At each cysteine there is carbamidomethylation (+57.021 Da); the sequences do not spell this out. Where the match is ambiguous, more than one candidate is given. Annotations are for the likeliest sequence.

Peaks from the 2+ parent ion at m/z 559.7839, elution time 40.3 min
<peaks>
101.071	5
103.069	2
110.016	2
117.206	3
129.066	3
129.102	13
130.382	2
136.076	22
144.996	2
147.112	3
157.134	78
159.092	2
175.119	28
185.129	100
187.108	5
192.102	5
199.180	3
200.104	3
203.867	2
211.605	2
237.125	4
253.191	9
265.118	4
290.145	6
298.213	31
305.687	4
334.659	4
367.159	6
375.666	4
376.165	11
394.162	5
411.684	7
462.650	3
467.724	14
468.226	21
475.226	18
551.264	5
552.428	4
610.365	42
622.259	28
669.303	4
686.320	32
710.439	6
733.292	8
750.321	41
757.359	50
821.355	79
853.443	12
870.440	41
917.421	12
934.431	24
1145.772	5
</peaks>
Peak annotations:
175.119 y1
290.145 y2
475.226 y4
622.259 y5
750.321 y6
375.666 y6++
821.355 y7
934.431 y8
467.724 y8++
185.129 b2
298.213 b3
686.320 y6-CH4SO
733.292 y6-NH3
757.359 y7-CH4SO
870.440 y8-CH4SO
917.421 y8-NH3
157.134 a2
551.264 precursor-NH3++
200.104 internal AQ
101.071 immonium Q
Proposed sequence: ALLAQM(+15.99)NADR, probability 0.99
Modifications: oxidation on M6
Elemental formula: C45H79N15O16S
Error: -1.6 ppm
Protein match: Male fertility factor kl5 (kl-5, Q5LJN5)

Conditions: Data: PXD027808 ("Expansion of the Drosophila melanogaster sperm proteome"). The analysed material came from Drosophila melanogaster. Sample details: strain: w1118; material: sperm from seminal vesicles; time: 7 days old; medium: cornmeal medium. Digestion: trypsin. Spectra from Q Exactive.